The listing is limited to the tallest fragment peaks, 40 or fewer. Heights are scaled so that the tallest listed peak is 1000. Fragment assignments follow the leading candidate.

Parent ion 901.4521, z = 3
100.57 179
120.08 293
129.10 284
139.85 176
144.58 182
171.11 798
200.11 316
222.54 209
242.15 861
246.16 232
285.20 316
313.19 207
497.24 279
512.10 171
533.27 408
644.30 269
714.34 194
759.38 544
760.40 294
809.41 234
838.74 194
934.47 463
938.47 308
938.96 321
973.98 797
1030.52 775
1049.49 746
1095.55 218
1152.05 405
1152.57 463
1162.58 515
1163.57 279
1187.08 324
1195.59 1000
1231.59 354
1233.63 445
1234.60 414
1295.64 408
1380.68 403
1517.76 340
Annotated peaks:
- y2 +AR, 246.16
- y5 +SAE, 533.27
- y7 +NL, 760.40
- y9 +SS, 934.47
- y10 +D, 1049.49
- y11 +L, 1162.58
- y12 +A, 1233.63
- y13 +F, 1380.68
- y14 +H, 1517.76
- y14^2, 759.38
- y17^2 +QMV, 938.47
- y18^2 +A, 973.98
- y19^2 +L, 1030.52
- y21^2 +NE, 1152.05
- y22^2 +S, 1195.59
- b2 +LG, 171.11
- b3 +A, 242.15
- b4 +A, 313.19
- y22-17^2, 1187.08
- b6-17, 497.24
- b9-18, 809.41
- a4, 285.20
- internal AQ, 200.11
- F immonium, 120.08
Peptide: LGAASNELAQMVHFALDSSNLSAEAR (confidence 99%)
Mods: none
Precursor error: +7.9 ppm
Cleavages seen: 16 of 25
Measured neutral mass: 2701.334 Da
Residues the ladder does not order: L1-G2, N6-E7, Q10-V12, N20-L21, S22-E24, A25-R26

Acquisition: Sample details: material: cells; genotype: wild type; treatment: electron donor: methanol; dose: 20 mM; medium: sulfate basal medium with cobalt and vitamin B12; time: mid-exponential phase. The sample was digested using trypsin. The peptide ions were fragmented by HCD; the mass spectrometer was Orbitrap Exploris 480.